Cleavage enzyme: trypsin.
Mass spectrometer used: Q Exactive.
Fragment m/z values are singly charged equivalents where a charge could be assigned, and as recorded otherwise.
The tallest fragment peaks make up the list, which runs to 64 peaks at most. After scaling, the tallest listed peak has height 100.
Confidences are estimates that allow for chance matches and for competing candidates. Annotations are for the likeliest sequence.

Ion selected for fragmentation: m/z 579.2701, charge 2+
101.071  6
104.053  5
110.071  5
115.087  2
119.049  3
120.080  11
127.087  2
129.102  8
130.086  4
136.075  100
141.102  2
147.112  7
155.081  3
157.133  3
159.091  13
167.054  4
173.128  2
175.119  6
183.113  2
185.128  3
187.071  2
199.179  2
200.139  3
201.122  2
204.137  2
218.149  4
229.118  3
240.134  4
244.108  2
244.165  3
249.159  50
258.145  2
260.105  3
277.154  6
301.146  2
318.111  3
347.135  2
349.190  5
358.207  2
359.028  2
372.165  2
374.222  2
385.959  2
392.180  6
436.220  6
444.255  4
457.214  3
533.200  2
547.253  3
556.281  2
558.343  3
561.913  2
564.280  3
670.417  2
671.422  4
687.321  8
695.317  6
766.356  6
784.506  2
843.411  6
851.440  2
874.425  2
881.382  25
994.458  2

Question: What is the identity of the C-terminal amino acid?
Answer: Residue: lysine (K).

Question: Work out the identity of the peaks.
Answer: 147.112: y(1); 218.149: y(2); 349.190: y(3); 436.220: y(4); 564.280: y(5); 695.317: y(6); 766.356: y(7); 881.382: y(8); 994.458: y(9); 277.154: b(2); 392.180: b(3); 129.102: y(1)-H2O; 130.086: y(1)-NH3; 200.139: y(2)-H2O; 201.122: y(2)-NH3; 547.253: y(5)-NH3; 249.159: a(2); 187.071: int(DA); 229.118: int(LD); 260.105: int(MQ); 318.111: int(DAM); 347.135: int(MQS); 101.071: imm. Q; 104.053: imm. M; 136.075: imm. Y

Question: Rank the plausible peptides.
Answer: YLDAMQSMAK
Chance of being right: 99%